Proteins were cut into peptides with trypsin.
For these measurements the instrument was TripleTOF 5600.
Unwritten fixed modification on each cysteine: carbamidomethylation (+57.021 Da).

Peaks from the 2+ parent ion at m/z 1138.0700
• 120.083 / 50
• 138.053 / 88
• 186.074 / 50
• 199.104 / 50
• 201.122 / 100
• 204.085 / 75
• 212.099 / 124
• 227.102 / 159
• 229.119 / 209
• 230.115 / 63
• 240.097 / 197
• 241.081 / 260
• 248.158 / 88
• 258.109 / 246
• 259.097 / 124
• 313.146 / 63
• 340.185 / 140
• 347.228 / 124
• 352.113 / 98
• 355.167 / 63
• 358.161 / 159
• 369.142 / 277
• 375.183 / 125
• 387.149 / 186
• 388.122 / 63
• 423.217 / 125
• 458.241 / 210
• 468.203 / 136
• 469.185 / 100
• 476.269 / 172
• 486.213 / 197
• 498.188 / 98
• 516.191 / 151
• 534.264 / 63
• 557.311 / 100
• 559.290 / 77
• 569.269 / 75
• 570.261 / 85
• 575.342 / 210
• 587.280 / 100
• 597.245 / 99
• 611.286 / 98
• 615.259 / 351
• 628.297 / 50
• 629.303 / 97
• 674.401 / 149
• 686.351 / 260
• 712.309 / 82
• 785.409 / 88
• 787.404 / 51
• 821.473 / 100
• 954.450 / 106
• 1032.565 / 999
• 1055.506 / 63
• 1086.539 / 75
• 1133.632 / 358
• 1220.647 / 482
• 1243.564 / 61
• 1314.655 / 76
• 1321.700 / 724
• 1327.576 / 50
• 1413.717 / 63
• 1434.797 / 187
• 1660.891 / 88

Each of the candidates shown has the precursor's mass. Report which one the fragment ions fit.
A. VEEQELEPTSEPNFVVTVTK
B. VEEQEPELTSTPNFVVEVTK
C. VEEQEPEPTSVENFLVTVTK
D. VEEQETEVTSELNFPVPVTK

Answer: B
Ion types: b and y; matched: 12 for A, 20 for B, 9 for C and 7 for D.

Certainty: 99%
Labelled peaks:
- y9, 1032.565
- y12, 1321.700
- y11, 1220.647
- y10, 1133.632
- b5, 615.259
- internal EEQ-H2O, 369.142
- internal PNFVVE, 686.351
- internal EQ, 258.109
- internal PNFV, 458.241
- y5, 575.342
- b2, 229.119
- internal EQ-H2O, 240.097
- b4, 486.213
- y13, 1434.797
- internal EEQ, 387.149
- y4, 476.269
- internal EP, 227.102
- b3, 358.161
- internal EEQE, 516.191
- y6, 674.401
- internal PEL, 340.185
- b4-H2O, 468.203
- y3, 347.228
- b8, 954.450
- b4-NH3, 469.185
- a2, 201.122
- y7, 821.473
- b5-H2O, 597.245
- y2, 248.158
- y15, 1660.891
- b6, 712.309
- internal EQ-CO, 230.115
- b9, 1055.506
- b11, 1243.564
- imm. F, 120.083